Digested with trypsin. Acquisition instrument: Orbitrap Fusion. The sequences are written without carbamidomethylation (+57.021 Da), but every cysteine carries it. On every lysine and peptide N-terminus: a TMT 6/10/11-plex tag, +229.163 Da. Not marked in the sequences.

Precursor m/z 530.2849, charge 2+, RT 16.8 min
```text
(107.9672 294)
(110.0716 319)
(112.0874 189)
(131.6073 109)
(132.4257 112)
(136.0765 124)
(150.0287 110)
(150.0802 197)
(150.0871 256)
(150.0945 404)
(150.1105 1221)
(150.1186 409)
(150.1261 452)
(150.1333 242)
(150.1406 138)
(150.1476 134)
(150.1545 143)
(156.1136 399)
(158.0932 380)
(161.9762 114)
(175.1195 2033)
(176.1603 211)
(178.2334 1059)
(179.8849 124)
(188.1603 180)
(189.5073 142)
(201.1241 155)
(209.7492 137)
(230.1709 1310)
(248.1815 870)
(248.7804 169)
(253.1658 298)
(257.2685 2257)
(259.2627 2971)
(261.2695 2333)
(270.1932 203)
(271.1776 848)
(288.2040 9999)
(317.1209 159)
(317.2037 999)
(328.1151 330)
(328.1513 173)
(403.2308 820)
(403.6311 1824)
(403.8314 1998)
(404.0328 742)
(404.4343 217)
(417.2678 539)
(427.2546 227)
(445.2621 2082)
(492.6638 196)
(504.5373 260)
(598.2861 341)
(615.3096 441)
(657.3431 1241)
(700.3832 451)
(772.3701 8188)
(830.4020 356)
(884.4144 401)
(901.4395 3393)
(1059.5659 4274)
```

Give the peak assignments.
y1 +R (175.1195); y2 +I (288.2040); y3 +D (403.2308); y5 +PD (615.3096); b1 +S (317.2037); b2 +Q (445.2621); b4 +PD (657.3431); b5 +D (772.3701); y1-NH3 (158.0932); y2-H2O (270.1932); y2-NH3 (271.1776); y5-NH3 (598.2861); b2-H2O (427.2546); a2 (417.2678); parent (1059.5659); internal PDD (328.1151); imm R-NH3 (112.0874); cleaved tag (230.1709)

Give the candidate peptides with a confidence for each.
SQPDDIR (confidence 99%)

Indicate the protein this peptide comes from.
Uncharacterized protein YitL (yitL, O06747), residues 258 to 264.

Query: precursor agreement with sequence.
Calculation gives m/z 530.2852, hence an error of -0.6 ppm.